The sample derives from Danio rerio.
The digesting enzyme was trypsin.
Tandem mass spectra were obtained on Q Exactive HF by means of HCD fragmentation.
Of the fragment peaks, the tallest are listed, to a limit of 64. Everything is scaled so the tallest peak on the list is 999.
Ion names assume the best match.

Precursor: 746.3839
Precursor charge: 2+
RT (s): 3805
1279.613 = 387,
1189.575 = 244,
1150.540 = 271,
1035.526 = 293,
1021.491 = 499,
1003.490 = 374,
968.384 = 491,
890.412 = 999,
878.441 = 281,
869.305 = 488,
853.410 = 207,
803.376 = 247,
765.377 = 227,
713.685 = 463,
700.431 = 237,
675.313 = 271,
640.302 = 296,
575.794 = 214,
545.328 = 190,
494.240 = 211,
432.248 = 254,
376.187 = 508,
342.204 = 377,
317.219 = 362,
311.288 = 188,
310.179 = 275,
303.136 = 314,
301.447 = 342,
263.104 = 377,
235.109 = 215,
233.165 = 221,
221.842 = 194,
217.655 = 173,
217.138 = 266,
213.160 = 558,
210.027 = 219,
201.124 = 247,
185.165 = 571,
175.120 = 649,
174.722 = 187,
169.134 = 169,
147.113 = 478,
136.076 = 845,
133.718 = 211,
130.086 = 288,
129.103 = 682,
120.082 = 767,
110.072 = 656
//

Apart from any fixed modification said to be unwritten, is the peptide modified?
No reportable modification.

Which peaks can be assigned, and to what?
175.12 (y1 +R), 803.38 (y6), 890.41 (y7 +S), 1003.49 (y8 +L), 575.79 (y9²⁺ +F), 1279.61 (y10 +E), 640.30 (y10²⁺), 213.16 (b2 +LV), 342.20 (b3 +E), 185.17 (a2), 376.19 (internal VEF), 110.07 (H immonium), 120.08 (F immonium)

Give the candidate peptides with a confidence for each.
LVEFLSHFQTDR
Confidence: 99%
Alternatives: n/a

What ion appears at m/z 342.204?
m/z 342.204 represents b3, namely the first 3 residues (LVE), charge 1+.

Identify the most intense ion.
What appears at m/z 890.412 is y7, namely the last 7 residues (SHFQTDR), charge 1+.

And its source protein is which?
Calcium binding protein 39, like 1 isoform X1 (cab39l1, A0AB32T8Z7), residues 303 to 314.